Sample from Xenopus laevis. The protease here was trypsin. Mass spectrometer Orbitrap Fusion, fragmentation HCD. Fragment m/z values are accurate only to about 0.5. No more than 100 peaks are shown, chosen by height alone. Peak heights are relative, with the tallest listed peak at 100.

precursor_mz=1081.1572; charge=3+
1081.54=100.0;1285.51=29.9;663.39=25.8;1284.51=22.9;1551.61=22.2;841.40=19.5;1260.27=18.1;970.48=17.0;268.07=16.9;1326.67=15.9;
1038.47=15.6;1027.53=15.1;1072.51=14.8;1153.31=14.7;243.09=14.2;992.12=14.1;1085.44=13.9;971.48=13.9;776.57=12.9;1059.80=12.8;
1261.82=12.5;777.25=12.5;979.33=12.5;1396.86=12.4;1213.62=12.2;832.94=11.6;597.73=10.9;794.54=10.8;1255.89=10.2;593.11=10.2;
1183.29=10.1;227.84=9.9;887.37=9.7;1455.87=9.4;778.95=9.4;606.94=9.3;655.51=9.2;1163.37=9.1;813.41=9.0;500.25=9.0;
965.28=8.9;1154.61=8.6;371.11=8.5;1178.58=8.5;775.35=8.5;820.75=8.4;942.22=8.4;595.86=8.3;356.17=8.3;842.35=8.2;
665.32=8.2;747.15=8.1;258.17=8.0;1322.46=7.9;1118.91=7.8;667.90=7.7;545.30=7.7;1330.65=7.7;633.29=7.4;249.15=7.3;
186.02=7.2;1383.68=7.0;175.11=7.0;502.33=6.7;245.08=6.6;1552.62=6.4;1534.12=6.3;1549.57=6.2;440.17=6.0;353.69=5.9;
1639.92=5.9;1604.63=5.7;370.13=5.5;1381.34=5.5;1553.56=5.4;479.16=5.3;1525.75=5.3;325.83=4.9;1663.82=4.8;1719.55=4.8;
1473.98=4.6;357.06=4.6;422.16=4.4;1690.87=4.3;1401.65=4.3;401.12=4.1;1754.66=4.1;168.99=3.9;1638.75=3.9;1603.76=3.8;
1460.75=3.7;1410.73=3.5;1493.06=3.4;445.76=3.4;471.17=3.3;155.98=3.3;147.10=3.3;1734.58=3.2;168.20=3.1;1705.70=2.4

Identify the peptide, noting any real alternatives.
VQRSEAGIEGGQLYDSPAVMDEDEENFQK
Estimated probability: 0.99

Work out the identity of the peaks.
y1 at 147.10, y2-NH3 at 258.17, y3 at 422.16, b4 at 471.17, b12²⁺ at 606.94, b13²⁺ at 663.39, y5 at 665.32, y13²⁺ at 776.57, y6 at 794.54, b8 at 841.40, b8+i at 842.35, b9 at 970.48, b19²⁺ at 979.33, b10 at 1027.53, y8 at 1038.47, y9 at 1153.31, y10 at 1284.51, y11 at 1383.68, b26-H2O²⁺ at 1401.65, b26²⁺ at 1410.73, y13 at 1551.61, y13+i at 1552.62, b15 at 1603.76, y14 at 1638.75, b16 at 1690.87

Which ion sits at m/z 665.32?
Ion y5 is the peak at m/z 665.32: the last 5 residues (ENFQK), charge 1+.

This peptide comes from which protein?
ubiquitinyl hydrolase 1 (atxn3.S, A0A8J0TNF7), residues 233 to 261.